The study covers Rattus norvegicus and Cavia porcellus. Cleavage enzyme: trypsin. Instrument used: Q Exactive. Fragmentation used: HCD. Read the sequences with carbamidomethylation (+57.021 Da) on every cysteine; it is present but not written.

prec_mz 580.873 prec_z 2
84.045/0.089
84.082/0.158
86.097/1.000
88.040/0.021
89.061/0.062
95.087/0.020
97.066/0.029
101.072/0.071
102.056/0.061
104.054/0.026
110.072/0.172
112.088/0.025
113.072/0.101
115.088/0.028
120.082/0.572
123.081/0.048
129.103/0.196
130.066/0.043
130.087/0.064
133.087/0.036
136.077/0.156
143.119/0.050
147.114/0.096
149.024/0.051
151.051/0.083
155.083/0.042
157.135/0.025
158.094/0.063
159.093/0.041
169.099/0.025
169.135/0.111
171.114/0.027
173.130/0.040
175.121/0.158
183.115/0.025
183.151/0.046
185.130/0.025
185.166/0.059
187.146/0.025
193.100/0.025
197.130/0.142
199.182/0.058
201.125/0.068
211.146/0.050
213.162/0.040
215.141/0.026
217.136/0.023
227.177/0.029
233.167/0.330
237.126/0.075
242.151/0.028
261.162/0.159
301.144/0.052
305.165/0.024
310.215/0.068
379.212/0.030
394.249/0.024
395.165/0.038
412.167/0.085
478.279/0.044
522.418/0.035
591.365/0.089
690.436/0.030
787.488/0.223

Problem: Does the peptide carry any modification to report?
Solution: Negative.

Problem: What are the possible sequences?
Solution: FLLPVLVGFR
Chance of being right: 0.99

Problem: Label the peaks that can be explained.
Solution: y1 at 175.121; y3 at 379.212; y4 at 478.279; y5 at 591.365; y6 at 690.436; y7 at 787.488; y7++ at 394.249; b2 at 261.162; y1-NH3 at 158.094; y2-NH3 at 305.165; a2 at 233.167; PV-CO internal at 169.135; LP-CO internal at 183.151; VL-CO internal at 185.166; PV internal at 197.130; LL-CO internal at 199.182; LP internal at 211.146; VL internal at 213.162; LL internal at 227.177; LPV internal at 310.215; imm. L/I at 86.097; imm. R-NH3 at 112.088; imm. F at 120.082

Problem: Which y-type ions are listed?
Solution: y1, y3, y4, y5, y6 and y7.

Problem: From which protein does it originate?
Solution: Gap junction protein (Gjc3, F1LPT0, Rattus norvegicus), residues 23 to 32; the same sequence is also encoded elsewhere (other genes: 1).

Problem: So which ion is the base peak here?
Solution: m/z 86.097 = imm. L/I; the immonium ion of leucine or isoleucine.